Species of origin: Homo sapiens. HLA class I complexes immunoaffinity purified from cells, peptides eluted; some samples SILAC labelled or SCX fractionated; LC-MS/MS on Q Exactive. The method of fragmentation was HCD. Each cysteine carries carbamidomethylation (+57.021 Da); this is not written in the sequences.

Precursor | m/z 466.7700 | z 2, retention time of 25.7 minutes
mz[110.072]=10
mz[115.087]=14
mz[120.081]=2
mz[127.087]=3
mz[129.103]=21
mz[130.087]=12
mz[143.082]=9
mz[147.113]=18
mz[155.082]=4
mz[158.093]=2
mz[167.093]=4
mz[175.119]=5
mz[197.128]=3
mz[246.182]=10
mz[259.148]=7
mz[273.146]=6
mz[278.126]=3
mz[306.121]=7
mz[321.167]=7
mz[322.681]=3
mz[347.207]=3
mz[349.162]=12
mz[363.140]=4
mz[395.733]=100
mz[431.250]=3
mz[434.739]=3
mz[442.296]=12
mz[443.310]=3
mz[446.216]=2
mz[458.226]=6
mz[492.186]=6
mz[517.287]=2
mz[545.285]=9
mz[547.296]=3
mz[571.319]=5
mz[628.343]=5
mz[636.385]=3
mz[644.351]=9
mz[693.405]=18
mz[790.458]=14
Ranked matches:
- AAPGGHPVVK (prob. 0.99)
Modifications: none
Elemental formula: C42H69N13O11
Theoretical neutral mass: 931.5240 Da
Share of listed intensity explained: 72%
Taxon: Homo sapiens
Order not shown by the fragments: G5-V8
Peaks accounted for: immonium H (110.072) | a2 (115.087) | internal PG-CO (127.087) | y1-H2O (129.103) | y1-NH3 (130.087) | b2 (143.082) | y1 (147.113) | internal PG (155.082) | internal PV (197.128) | y2 (246.182) | y7 2+ (347.207) | internal PGGH (349.162) | y8 2+ (395.733) | y9 2+ (431.250) | internal PGGHP (446.216) | internal PGGHPV (545.285) | y6 (636.385) | y7 (693.405) | y8 (790.458)